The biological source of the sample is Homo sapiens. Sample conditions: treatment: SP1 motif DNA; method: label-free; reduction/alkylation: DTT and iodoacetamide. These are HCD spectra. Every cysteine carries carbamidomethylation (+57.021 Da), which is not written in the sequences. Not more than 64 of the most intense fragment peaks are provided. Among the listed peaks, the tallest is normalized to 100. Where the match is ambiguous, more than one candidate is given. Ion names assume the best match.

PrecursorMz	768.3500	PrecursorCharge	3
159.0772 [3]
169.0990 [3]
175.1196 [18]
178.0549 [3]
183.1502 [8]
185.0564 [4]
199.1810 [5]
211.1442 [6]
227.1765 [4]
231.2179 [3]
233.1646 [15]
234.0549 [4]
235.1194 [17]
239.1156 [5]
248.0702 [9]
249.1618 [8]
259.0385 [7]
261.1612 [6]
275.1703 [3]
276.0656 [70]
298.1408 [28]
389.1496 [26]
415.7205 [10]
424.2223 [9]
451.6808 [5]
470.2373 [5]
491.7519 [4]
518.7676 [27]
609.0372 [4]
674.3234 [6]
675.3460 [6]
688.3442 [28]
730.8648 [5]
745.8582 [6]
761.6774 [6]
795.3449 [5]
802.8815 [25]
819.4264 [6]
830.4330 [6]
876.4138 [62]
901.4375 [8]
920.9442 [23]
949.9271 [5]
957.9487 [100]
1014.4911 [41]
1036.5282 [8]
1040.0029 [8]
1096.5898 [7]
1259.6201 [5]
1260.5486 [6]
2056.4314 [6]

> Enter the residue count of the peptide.
Length: 18 residues.

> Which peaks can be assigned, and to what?
175.12 is y(1); 830.43 is y(6); 415.72 is y(6)++; 688.34 is y(11)++; 745.86 is y(12)++; 802.88 is y(13)++; 876.41 is y(14)++; 957.95 is y(15)++; 1014.49 is y(16)++; 276.07 is b(2); 389.15 is b(3); 248.07 is a(2); 183.15 is internal PL-CO; 211.14 is internal PL; 424.22 is internal IYF

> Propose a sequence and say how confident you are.
DCIYFNDVSLMDRPLCER
Certainty: 0.99

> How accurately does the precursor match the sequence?
The m/z calculates to 768.3466, so the error is +4.4 ppm.

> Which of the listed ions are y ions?
y1, y6, y11, y12, y13, y14, y15 and y16.

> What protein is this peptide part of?
DNA ligase 3 (LIG3, P49916), residues 596 to 613.